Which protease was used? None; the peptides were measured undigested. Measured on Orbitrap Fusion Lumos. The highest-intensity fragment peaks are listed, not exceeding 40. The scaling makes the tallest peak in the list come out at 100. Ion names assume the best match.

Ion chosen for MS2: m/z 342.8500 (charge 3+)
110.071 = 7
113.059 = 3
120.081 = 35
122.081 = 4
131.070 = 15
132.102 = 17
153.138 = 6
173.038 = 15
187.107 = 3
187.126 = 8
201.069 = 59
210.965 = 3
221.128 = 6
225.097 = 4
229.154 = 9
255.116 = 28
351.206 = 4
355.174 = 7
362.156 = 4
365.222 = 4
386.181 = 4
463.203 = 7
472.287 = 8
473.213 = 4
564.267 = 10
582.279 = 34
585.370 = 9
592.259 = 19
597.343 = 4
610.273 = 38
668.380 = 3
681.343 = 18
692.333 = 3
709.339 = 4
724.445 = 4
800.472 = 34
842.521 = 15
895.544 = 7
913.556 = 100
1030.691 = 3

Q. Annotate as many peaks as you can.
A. 110.071 immonium H; 120.081 immonium F; 132.102 y1; 221.128 a2; 355.174 b6²⁺; 362.156 int. HSH; 386.181 b3; 463.203 int. THSH; 473.213 b4; 582.279 a5; 592.259 b5-H2O; 610.273 b5; 681.343 a6; 709.339 b6

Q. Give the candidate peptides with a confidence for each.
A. FTHSHVVSL (high)

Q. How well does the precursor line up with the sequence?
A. The theoretical m/z is 342.8504, which gives an error of -1.2 ppm.